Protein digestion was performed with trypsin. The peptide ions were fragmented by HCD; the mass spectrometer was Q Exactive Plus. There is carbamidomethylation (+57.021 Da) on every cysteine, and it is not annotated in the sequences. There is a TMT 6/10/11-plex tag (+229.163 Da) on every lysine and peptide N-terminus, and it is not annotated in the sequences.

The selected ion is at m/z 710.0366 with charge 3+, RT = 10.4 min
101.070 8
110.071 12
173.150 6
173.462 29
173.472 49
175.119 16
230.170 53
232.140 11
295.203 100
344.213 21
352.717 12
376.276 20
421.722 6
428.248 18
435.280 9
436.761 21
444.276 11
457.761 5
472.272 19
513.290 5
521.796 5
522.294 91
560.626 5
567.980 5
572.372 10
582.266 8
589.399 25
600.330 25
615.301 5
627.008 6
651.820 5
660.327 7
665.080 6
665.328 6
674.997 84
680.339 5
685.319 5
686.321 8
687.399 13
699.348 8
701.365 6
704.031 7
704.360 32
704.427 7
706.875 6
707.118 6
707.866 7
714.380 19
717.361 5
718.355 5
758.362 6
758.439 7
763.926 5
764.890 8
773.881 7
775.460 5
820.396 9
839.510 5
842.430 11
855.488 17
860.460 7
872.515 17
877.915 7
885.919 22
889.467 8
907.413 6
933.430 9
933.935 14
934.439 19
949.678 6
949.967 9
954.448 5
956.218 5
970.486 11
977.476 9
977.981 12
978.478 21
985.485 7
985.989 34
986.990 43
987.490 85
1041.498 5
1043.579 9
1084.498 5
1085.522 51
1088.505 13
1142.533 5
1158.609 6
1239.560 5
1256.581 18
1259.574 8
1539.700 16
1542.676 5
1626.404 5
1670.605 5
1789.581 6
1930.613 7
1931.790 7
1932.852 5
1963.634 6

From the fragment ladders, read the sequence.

The precursor ion at m/z 710.0366 carries charge 3+, so its neutral mass is 2127.088 Da.

y series (read from the C-terminus; start 19.018, water plus a proton):
y1 376.276: +357.258 = K(+229.16)
y3 589.399: +213.123 = possibly G + R, or N + V
y4 704.427: +115.028 = tentatively D
y5 775.460: +71.033 = A
y6 872.515: +97.055 = P
y8 1043.579: +171.064 = possibly G + N
y9 1158.609: +115.030 = D
Taking the last y ion from MH+ leaves 969.49 = an unresolved gap

With a proton (1.007) as the starting point, the b ladder from the N-terminus reads:
b1 344.213: +343.206 = N with the terminal +229.16
b2 472.272: +128.059 = Q
b3 600.330: +128.058 = Q
b4 714.380: +114.050 = N
b5 842.430: +128.050 = Q
b6 970.486: +128.056 = Q
b7 1085.522: +115.036 = D
b8 1142.533: +57.011 = G
b9 1256.581: +114.048 = N
b? 1539.700: +283.119 = possibly P + W
From the last b ion up to MH+ less water: 570.38 = an unresolved gap

Combined: NQQNQQDGNPA{115.028}{213.123}K. These steps give only the mass of each gap.

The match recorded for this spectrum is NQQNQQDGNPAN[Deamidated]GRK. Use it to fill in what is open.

115.028 Da is N[Deamidated], whose residues add up to 115.027.
213.123 Da is GR, whose residues add up to 213.123.
The peptide's calculated mass is 2127.082 Da.

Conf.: confident
Annotation: Q immonium at 101.070 | whole tag at 230.170 | y3++ at 295.203 | b1+ at 344.213 | y4++ at 352.717 | y1+ at 376.276 | y6-NH3++ at 428.248 | y6++ at 436.761 | a2+ at 444.276 | b2+ at 472.272 | y8++ at 522.294 | y3-NH3+ at 572.372 | y3+ at 589.399 | b3+ at 600.330 | y4-NH3+ at 687.399 | y11-NH3++ at 699.348 | parent-H2O+++ at 704.031 | parent-NH3+++ at 704.360 | y4+ at 704.427 | y11++ at 707.866 | b4+ at 714.380 | y5-NH3+ at 758.439 | y12++ at 764.890 | y5+ at 775.460 | y13-NH3++ at 820.396 | b5+ at 842.430 | y6-NH3+ at 855.488 | y6+ at 872.515 | b6+ at 970.486 | y8+ at 1043.579 | b7+ at 1085.522 | b8+ at 1142.533 | y9+ at 1158.609 | b9-NH3+ at 1239.560 | b9+ at 1256.581 | b12+ at 1539.700